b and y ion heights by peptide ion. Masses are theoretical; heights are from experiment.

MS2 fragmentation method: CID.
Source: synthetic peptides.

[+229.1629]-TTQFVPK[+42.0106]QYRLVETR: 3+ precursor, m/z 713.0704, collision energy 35
mass=276.1666;height=20 [y2]
mass=331.2179;height=2 [b1]
mass=432.2656;height=1 [b2]
mass=560.3242;height=9 [b3]
mass=617.3617;height=2 [y5]
mass=666.3751;height=4 [y10++]
mass=707.3926;height=2 [b4]
mass=760.9248;height=4 [b10++]
mass=789.4435;height=4 [y12++]
mass=806.4610;height=12 [b5]
mass=817.4668;height=3 [b11++]
mass=853.4728;height=3 [y13++]
mass=867.0010;height=4 [b12++]
mass=903.9967;height=9 [y14++]
mass=931.5223;height=100 [b13++]
mass=982.0461;height=7 [b14++]

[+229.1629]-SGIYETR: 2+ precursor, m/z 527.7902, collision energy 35
mass=175.1190;height=6 [y1]
mass=276.1666;height=80 [y2]
mass=317.2022;height=2 [b1]
mass=374.2237;height=3 [b2]
mass=487.3078;height=13 [b3]
mass=568.2725;height=2 [y4]
mass=650.3711;height=16 [b4]
mass=738.3781;height=4 [y6]
mass=779.4137;height=100 [b5]
mass=880.4614;height=8 [b6]

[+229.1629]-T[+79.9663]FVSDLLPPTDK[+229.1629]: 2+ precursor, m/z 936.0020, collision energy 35
mass=376.2757;height=15 [y1]
mass=411.1842;height=4 [b1]
mass=491.3027;height=1 [y2]
mass=592.3503;height=2 [y3]
mass=657.3210;height=7 [b3]
mass=689.4031;height=4 [y4]
mass=786.4559;height=100 [y5]
mass=859.3800;height=16 [b5]
mass=899.5400;height=11 [y6]
mass=972.4641;height=12 [b6]
mass=1012.6240;height=15 [y7]
mass=1085.5481;height=54 [b7]
mass=1127.6510;height=3 [y8]
mass=1214.6830;height=8 [y9]
mass=1313.7513;height=3 [y10]
mass=1460.8198;height=5 [y11]
mass=1495.7283;height=3 [b11]

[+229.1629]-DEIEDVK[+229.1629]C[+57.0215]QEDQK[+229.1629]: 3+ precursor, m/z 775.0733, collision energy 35
mass=345.1971;height=8 [b1]
mass=376.2757;height=6 [y1]
mass=474.2397;height=13 [b2]
mass=504.3343;height=48 [y2]
mass=587.3238;height=6 [b3]
mass=619.3613;height=10 [y3]
mass=644.3635;height=18 [b7++]
mass=697.3792;height=9 [y7++]
mass=716.3664;height=8 [b4]
mass=724.3788;height=7 [b8++]
mass=746.9133;height=100 [y8++]
mass=748.4039;height=10 [y4]
mass=788.4081;height=4 [b9++]
mass=804.4268;height=8 [y9++]
mass=831.3934;height=54 [b5]
mass=852.9294;height=15 [b10++]
mass=868.9481;height=10 [y10++]
mass=876.4624;height=4 [y5]
mass=910.4429;height=58 [b11++]
mass=925.4901;height=18 [y11++]
mass=930.4617;height=4 [b6]
mass=974.4721;height=8 [b12++]
mass=990.0114;height=10 [y12++]
mass=1036.4930;height=8 [y6]
mass=1393.7510;height=1 [y7]

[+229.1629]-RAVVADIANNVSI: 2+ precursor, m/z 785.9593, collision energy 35
mass=386.2713;height=1 [b1]
mass=421.2583;height=15 [b6++]
mass=457.3084;height=1 [b2]
mass=477.8003;height=3 [b7++]
mass=513.3189;height=6 [b8++]
mass=556.3768;height=5 [b3]
mass=570.3403;height=15 [b9++]
mass=617.3253;height=1 [y6]
mass=627.3618;height=100 [b10++]
mass=655.4453;height=8 [b4]
mass=676.8960;height=74 [b11++]
mass=720.4120;height=46 [b12++]
mass=726.4824;height=4 [b5]
mass=730.4094;height=15 [y7]
mass=841.5093;height=35 [b6]
mass=916.4734;height=2 [y9]
mass=954.5934;height=7 [b7]
mass=1025.6305;height=6 [b8]
mass=1139.6735;height=4 [b9]
mass=1253.7163;height=4 [b10]
mass=1352.7848;height=1 [b11]

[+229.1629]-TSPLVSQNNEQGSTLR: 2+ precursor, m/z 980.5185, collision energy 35
mass=331.2179;height=12 [b1]
mass=389.2507;height=1 [y3]
mass=418.2499;height=24 [b2]
mass=476.2827;height=2 [y4]
mass=515.3027;height=2 [b3]
mass=533.3042;height=7 [y5]
mass=573.7785;height=1 [y10++]
mass=628.3867;height=37 [b4]
mass=661.3628;height=28 [y6]
mass=727.4551;height=62 [b5]
mass=771.8972;height=5 [y14++]
mass=790.4053;height=7 [y7]
mass=814.4872;height=11 [b6]
mass=815.4132;height=8 [y15++]
mass=904.4483;height=9 [y8]
mass=942.5458;height=11 [b7]
mass=1018.4912;height=14 [y9]
mass=1056.5887;height=8 [b8]
mass=1146.5498;height=13 [y10]
mass=1170.6316;height=7 [b9]
mass=1233.5818;height=100 [y11]
mass=1299.6742;height=28 [b10]
mass=1332.6503;height=25 [y12]
mass=1427.7328;height=12 [b11]
mass=1445.7343;height=7 [y13]
mass=1484.7543;height=4 [b12]
mass=1542.7871;height=69 [y14]
mass=1571.7863;height=4 [b13]
mass=1629.8191;height=32 [y15]
mass=1672.8340;height=3 [b14]
mass=1785.9180;height=13 [b15]

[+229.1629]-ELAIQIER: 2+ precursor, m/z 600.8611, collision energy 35
mass=175.1190;height=14 [y1]
mass=304.1616;height=3 [y2]
mass=359.2128;height=39 [b1]
mass=417.2456;height=4 [y3]
mass=472.2969;height=25 [b2]
mass=543.3340;height=100 [b3]
mass=545.3042;height=11 [y4]
mass=656.4180;height=48 [b4]
mass=658.3882;height=27 [y5]
mass=729.4254;height=31 [y6]
mass=784.4766;height=77 [b5]
mass=842.5094;height=52 [y7]
mass=897.5607;height=33 [b6]
mass=1026.6033;height=63 [b7]

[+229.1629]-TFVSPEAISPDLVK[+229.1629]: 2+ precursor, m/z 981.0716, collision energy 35
mass=331.2179;height=13 [b1]
mass=376.2757;height=37 [y1]
mass=475.3441;height=13 [y2]
mass=478.2863;height=47 [b2]
mass=577.3547;height=69 [b3]
mass=588.4282;height=78 [y3]
mass=649.3819;height=1 [y10++]
mass=664.3867;height=82 [b4]
mass=703.4551;height=7 [y4]
mass=761.4395;height=1 [b5]
mass=800.5079;height=69 [y5]
mass=815.9663;height=1 [y13++]
mass=887.5400;height=86 [y6]
mass=890.4821;height=35 [b6]
mass=961.5192;height=43 [b7]
mass=1000.6240;height=22 [y7]
mass=1071.6611;height=28 [y8]
mass=1074.6033;height=64 [b8]
mass=1161.6353;height=40 [b9]
mass=1200.7037;height=6 [y9]
mass=1297.7565;height=100 [y10]
mass=1373.7150;height=44 [b11]
mass=1384.7885;height=61 [y11]
mass=1483.8569;height=15 [y12]
mass=1486.7991;height=8 [b12]
mass=1585.8674;height=16 [b13]
mass=1630.9253;height=9 [y13]

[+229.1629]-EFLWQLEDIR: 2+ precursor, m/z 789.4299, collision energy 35
mass=288.2030;height=55 [y2]
mass=359.2128;height=8 [b1]
mass=403.2299;height=5 [y3]
mass=506.2812;height=11 [b2]
mass=532.2725;height=1 [y4]
mass=619.3653;height=19 [b3]
mass=645.3566;height=3 [y5]
mass=773.4152;height=4 [y6]
mass=805.4446;height=9 [b4]
mass=933.5032;height=14 [b5]
mass=959.4945;height=13 [y7]
mass=1046.5873;height=8 [b6]
mass=1072.5786;height=7 [y8]
mass=1175.6299;height=11 [b7]
mass=1219.6470;height=12 [y9]
mass=1290.6567;height=100 [b8]
mass=1403.7408;height=4 [b9]

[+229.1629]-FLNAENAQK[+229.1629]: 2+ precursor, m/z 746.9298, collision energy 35
mass=376.2757;height=64 [y1]
mass=377.2386;height=95 [b1]
mass=490.3227;height=64 [b2]
mass=504.3343;height=38 [y2]
mass=575.3714;height=44 [y3]
mass=604.3656;height=74 [b3]
mass=675.4027;height=48 [b4]
mass=689.4144;height=87 [y4]
mass=804.4453;height=71 [b5]
mass=818.4570;height=50 [y5]
mass=889.4941;height=62 [y6]
mass=918.4882;height=42 [b6]
mass=989.5254;height=38 [b7]
mass=1003.5370;height=100 [y7]
mass=1116.6211;height=88 [y8]
mass=1117.5840;height=77 [b8]